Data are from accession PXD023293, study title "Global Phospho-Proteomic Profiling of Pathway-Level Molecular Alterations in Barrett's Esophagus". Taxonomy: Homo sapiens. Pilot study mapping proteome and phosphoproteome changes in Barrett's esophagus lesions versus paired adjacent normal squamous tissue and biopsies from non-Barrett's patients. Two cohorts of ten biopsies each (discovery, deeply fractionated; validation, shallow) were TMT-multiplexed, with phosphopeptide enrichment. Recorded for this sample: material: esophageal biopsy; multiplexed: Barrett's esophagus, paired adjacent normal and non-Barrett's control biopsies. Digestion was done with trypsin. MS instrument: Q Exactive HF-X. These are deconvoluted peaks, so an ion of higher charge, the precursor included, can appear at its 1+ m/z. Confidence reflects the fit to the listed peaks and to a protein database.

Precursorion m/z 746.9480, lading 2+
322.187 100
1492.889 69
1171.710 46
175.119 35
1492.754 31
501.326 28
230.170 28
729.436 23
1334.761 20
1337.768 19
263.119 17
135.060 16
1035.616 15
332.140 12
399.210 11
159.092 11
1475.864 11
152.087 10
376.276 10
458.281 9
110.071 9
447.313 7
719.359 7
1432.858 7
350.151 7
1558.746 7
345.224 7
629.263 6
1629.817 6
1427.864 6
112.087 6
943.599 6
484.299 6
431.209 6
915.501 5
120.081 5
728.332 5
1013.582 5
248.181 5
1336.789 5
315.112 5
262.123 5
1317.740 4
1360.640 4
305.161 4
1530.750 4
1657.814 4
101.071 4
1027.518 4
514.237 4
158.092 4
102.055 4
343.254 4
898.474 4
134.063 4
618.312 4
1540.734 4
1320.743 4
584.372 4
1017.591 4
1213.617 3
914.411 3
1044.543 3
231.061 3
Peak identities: 101.071 imm. Q, 112.087 imm. R-NH3, 120.081 imm. F, 158.092 y1-NH3, 175.119 y1, 230.170 tag ion, 305.161 y2-NH3, 322.187 y2, 343.254 b1, 458.281 b2, 943.599 b4, 1035.616 y6, 1171.710 b6, 1492.889 parent
Sequence: (+229.16)-IDK(+229.16)QIDFR
Conf.: confident, 98%
Modifications: a TMT 6/10/11-plex tag on the N-terminus and a TMT 6/10/11-plex tag on K3; Chemical formula: C62[13C]8H115N15[15N]2O18; Matched intensity: 46%; Bond coverage: 5 of 7; Species: Homo sapiens; Observed mass: 1491.881 Da; Order not fixed by the main ion series: K3-Q4, I5-D6